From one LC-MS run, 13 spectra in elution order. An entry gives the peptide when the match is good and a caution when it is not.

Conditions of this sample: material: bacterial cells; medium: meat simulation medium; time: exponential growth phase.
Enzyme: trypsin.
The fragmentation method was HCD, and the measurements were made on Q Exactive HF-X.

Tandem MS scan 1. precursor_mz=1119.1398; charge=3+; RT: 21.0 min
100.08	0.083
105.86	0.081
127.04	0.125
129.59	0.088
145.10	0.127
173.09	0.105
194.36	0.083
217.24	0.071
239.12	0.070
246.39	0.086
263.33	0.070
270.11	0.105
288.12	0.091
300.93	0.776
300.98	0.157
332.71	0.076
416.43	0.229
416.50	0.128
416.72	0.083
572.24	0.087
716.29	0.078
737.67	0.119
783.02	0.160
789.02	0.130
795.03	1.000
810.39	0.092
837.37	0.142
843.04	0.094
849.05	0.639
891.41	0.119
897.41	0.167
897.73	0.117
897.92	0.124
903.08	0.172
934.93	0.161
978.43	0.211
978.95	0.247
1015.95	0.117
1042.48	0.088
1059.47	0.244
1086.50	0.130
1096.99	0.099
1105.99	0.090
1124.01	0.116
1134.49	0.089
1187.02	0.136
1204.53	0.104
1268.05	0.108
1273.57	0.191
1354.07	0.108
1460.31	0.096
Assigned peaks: -
Sequence: no peptide assigned
Measured neutral mass: 3354.398 Da

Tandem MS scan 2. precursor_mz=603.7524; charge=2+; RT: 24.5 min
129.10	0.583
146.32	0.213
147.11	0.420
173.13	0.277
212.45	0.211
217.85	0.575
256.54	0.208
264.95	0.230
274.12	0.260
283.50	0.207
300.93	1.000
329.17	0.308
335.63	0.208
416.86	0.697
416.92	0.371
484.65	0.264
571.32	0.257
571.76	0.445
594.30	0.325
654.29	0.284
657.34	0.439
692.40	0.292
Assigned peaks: -
Sequence: not identified
Measured neutral mass: 1205.490 Da

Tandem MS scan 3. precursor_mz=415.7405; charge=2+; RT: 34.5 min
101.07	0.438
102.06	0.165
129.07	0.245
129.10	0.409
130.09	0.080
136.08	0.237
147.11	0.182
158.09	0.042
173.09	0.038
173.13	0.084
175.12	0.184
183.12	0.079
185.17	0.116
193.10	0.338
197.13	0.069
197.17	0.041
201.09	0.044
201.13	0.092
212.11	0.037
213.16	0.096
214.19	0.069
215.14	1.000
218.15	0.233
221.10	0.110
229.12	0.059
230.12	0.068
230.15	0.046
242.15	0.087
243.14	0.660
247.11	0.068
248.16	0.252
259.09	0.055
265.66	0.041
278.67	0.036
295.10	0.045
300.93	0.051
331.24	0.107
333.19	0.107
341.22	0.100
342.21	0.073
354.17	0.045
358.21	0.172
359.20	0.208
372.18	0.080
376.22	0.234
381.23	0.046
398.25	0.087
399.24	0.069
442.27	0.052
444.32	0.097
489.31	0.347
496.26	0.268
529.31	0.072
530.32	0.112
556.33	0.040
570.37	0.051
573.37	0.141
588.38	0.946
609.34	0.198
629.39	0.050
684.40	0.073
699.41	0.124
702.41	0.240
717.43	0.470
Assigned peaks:
147.11 → y1 +K
218.15 → y2 +A
331.24 → y3 +I
444.32 → y4 +L
573.37 → y5 +E
702.41 → y6 +E
129.07 → b2 +GA
129.10 → y1-H2O
130.09 → y1-NH3
201.13 → y2-NH3
684.40 → y6-H2O
101.07 → a2
230.12 → a3
102.06 → Imm-E
Sequence: GAEELIAK (prob. 98%)
Elemental formula: C36H63N9O13
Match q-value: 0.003
Measured neutral mass: 829.466 Da

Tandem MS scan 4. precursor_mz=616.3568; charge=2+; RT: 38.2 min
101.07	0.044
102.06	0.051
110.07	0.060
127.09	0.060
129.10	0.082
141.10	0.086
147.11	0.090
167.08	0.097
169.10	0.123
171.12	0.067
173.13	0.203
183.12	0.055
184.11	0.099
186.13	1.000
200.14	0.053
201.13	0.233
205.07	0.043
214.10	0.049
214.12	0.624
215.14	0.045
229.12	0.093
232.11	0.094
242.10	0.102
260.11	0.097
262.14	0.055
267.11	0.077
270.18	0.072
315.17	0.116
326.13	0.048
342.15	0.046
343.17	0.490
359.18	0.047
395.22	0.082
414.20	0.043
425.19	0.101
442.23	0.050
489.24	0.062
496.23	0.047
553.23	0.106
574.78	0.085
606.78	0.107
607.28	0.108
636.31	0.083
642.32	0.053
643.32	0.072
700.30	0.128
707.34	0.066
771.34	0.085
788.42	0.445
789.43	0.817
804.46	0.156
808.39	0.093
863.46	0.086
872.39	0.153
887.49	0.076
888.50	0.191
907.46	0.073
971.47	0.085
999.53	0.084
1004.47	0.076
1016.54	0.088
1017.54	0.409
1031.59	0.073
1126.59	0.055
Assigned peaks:
147.11 → y1 +K
804.46 → y7
1031.59 → y9 +NI
201.13 → b2 +SL
315.17 → b3 +N
129.10 → y1-H2O
183.12 → b2-H2O
173.13 → a2
102.06 → Imm-E
Sequence: SLNIADETLKK (prob. 50%)
Measured neutral mass: 1230.699 Da
Further peaks fit a co-eluting peptide: NVEVPTSQLDK (2+, m/z 615.33): b2 214.12, y2 262.14, b3 343.17, b4 442.23, y7 788.42, y8 887.49, y9 1016.54

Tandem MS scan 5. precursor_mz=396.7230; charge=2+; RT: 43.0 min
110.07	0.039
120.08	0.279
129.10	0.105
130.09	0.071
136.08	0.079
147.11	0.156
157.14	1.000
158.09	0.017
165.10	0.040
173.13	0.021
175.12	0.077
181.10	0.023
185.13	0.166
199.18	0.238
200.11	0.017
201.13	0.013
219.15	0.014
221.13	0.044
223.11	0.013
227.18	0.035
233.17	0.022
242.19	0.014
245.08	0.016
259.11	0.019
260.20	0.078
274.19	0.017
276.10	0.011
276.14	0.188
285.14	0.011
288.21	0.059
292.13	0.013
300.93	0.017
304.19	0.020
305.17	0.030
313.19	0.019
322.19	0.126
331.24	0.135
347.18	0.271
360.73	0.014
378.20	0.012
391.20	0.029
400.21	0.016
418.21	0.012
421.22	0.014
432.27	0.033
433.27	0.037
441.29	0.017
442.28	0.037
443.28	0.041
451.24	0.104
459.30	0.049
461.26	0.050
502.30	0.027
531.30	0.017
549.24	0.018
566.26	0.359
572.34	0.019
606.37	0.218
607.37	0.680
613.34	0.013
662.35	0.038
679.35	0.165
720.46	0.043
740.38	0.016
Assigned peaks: -
Sequence: none found
Measured neutral mass: 791.431 Da

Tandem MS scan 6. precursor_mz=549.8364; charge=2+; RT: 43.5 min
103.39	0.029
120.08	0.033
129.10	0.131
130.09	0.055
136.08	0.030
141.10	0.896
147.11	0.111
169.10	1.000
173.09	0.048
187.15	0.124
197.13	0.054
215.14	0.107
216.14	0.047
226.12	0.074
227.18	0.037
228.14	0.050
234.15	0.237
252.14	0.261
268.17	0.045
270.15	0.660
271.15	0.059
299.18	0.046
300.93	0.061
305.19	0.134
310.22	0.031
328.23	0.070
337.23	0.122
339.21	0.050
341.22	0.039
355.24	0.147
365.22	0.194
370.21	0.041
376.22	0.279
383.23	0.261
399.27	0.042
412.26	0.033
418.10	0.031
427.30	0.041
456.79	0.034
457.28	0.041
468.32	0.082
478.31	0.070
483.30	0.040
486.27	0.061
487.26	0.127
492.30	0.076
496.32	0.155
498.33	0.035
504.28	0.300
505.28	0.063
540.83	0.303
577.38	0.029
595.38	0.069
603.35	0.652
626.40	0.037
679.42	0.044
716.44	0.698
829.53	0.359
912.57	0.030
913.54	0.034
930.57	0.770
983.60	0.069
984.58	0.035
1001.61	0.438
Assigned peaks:
147.11 → y1 +K
234.15 → y2 +S
305.19 → y3 +A
376.22 → y4 +A
504.28 → y5 +Q
603.35 → y6 +V
716.44 → y7 +L
829.53 → y8 +L
930.57 → y9 +T
1001.61 → y10 +A
169.10 → b2 +PA
270.15 → b3 +T
383.23 → b4 +L
496.32 → b5 +L
595.38 → b6 +V
129.10 → y1-H2O
130.09 → y1-NH3
216.14 → y2-H2O
486.27 → y5-H2O
487.26 → y5-NH3
913.54 → y9-NH3
456.79 → y9-H2O++
983.60 → y10-H2O
984.58 → y10-NH3
492.30 → y10-H2O++
252.14 → b3-H2O
365.22 → b4-H2O
478.31 → b5-H2O
577.38 → b6-H2O
141.10 → a2
355.24 → a4
468.32 → a5
540.83 → parent-H2O++
173.09 → int(AT)
187.15 → int(TL-CO)
197.13 → int(TL-H2O)
215.14 → int(TL)
227.18 → int(LL)
228.14 → int(VQ)
299.18 → int(VQA)
310.22 → int(TLL-H2O)
328.23 → int(TLL)
341.22 → int(LVQ)
370.21 → int(VQAA)
399.27 → int(ATLL)
412.26 → int(LVQA)
427.30 → int(TLLV)
Sequence: PATLLVQAASK (prob. 90%)
Elemental formula: C49H87N13O15
Measured neutral mass: 1097.658 Da

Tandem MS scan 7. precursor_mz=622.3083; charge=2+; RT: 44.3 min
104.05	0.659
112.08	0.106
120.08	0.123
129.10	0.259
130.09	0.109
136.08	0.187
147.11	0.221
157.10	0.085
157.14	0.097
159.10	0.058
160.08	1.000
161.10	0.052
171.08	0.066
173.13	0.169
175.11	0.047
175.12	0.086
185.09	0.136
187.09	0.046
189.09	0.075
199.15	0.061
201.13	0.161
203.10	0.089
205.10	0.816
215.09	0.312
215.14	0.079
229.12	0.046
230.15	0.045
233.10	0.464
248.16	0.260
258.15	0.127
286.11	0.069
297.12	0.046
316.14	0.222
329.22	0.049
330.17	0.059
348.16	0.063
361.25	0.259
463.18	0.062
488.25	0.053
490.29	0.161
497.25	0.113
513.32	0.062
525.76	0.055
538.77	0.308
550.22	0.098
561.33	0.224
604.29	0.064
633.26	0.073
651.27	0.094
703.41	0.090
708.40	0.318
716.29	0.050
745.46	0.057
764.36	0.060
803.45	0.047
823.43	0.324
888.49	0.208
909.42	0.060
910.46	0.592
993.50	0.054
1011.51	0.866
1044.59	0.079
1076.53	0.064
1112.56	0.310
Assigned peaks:
147.11 → y1 +K
248.16 → y2 +T
823.43 → y8
910.46 → y9 +S
909.42 → b9
129.10 → y1-H2O
130.09 → y1-NH3
230.15 → y2-H2O
316.14 → b3-H2O
120.08 → Imm-F
Sequence: DFASGTSSRSTK (prob. 80%)
Measured neutral mass: 1242.602 Da

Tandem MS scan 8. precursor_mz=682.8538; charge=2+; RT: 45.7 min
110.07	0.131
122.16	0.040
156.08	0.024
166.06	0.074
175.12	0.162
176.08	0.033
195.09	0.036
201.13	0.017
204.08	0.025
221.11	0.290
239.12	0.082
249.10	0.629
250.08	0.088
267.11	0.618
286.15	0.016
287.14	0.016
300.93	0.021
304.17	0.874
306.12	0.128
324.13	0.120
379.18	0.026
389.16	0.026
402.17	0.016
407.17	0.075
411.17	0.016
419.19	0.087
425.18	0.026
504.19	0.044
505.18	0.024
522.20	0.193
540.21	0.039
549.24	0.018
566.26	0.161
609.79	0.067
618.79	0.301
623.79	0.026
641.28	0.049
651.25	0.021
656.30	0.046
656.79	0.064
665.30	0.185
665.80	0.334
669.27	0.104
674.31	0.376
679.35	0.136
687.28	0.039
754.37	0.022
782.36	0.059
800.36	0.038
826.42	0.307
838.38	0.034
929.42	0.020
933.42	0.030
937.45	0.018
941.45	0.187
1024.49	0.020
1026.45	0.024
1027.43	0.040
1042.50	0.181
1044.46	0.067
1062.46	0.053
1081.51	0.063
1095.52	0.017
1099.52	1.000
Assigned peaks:
175.12 → y1 +R
838.38 → y7
937.45 → y8 +V
1095.52 → y10 +SA
411.17 → y7-NH3++
Sequence: VGLSAVTDGEFNR (prob. 30%)
Measured neutral mass: 1363.693 Da

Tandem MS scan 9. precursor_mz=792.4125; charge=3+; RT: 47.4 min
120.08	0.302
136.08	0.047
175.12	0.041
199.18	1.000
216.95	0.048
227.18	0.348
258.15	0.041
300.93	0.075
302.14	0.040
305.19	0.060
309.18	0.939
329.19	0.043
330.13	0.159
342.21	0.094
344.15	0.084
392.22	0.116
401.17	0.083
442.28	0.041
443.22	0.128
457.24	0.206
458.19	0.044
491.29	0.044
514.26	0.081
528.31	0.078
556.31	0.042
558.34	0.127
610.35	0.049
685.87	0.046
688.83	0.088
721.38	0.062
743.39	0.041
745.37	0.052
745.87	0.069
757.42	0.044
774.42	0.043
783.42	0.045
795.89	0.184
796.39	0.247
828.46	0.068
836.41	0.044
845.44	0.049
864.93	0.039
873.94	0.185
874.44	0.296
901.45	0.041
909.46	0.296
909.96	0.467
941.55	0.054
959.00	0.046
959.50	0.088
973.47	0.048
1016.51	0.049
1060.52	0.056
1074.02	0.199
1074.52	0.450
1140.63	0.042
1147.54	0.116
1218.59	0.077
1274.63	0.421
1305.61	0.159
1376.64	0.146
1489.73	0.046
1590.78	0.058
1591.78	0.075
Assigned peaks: -
Sequence: no confident match
Measured neutral mass: 2374.216 Da

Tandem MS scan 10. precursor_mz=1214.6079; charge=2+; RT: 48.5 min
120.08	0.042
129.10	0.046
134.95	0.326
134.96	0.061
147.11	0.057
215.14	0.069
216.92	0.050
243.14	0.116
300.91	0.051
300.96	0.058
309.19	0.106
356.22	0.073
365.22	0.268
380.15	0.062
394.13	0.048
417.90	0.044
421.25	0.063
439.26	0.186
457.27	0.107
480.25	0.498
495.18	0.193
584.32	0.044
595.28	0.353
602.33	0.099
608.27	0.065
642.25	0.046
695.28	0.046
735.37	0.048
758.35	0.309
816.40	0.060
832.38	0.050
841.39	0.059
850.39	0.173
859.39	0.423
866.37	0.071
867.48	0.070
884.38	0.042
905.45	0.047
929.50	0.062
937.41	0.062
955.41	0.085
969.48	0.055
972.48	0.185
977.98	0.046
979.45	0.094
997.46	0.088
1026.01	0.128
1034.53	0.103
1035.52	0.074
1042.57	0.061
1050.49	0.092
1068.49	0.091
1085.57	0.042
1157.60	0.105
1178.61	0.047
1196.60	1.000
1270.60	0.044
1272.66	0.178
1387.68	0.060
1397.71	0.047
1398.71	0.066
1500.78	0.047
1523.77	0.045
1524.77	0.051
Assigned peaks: -
Sequence: no peptide assigned
Measured neutral mass: 2427.201 Da

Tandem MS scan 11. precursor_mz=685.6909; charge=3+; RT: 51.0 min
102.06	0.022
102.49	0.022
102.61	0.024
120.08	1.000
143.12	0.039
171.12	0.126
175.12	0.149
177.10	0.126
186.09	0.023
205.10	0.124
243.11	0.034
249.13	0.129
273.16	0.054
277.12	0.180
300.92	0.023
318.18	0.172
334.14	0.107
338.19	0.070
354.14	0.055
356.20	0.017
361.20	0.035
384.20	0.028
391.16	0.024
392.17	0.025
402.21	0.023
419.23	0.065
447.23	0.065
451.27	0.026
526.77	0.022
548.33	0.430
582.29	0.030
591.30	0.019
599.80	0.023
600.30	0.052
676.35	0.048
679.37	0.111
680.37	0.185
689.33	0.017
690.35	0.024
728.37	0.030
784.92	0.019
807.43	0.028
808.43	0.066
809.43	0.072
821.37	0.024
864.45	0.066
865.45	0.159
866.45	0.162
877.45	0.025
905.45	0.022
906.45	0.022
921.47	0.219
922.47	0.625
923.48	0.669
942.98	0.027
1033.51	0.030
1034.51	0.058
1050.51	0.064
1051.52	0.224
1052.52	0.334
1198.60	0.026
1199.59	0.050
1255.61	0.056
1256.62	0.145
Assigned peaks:
175.12 → y1 +R
728.37 → y12++
784.92 → y13++ +L
877.45 → y15++ +NA
942.98 → y16++ +M
171.12 → b2 +VA
143.12 → a2
102.06 → Imm-E
Sequence: VAMNALYYADGREELALR (prob. 55%)
Measured neutral mass: 2054.051 Da
Further peaks fit a co-eluting peptide: LGFEGGQMPLYR (2+, m/z 684.35): b3 318.18, y2 338.19, b4 447.23, y3 451.27, y4 548.33, y5 679.37, b7 689.33, y6 807.43, y7 864.45, y8 921.47, y9 1050.51

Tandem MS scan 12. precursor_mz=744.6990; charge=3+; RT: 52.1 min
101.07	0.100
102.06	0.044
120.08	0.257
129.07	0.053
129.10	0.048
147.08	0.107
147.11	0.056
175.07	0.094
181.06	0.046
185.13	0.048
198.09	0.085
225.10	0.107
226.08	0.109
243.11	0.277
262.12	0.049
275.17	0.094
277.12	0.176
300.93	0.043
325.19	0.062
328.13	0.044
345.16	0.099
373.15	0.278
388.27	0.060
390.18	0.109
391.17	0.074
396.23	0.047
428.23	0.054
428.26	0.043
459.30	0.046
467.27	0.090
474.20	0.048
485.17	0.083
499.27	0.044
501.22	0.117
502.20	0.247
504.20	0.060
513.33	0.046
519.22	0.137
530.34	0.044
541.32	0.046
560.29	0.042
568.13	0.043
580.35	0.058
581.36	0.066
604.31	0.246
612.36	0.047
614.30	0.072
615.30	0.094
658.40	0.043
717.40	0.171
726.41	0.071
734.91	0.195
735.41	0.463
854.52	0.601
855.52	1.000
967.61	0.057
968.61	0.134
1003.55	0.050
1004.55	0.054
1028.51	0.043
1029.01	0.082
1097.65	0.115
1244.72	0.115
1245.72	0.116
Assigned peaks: -
Sequence: unassigned
Measured neutral mass: 2231.075 Da

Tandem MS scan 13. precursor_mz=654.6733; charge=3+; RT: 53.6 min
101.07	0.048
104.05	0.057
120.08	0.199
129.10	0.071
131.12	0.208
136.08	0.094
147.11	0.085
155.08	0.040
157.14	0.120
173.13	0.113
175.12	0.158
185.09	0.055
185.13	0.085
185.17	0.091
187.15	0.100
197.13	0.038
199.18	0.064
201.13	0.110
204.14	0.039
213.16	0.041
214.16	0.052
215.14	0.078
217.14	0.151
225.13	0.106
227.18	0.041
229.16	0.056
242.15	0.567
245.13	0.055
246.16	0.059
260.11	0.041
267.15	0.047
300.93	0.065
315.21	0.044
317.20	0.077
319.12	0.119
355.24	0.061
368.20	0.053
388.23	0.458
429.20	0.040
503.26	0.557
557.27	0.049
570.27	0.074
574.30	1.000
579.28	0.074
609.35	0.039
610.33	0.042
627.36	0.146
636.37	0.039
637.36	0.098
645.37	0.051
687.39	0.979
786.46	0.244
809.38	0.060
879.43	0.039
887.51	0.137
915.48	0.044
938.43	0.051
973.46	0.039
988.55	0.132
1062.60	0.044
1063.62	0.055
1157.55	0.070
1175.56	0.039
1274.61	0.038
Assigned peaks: -
Sequence: no peptide assigned
Measured neutral mass: 1960.998 Da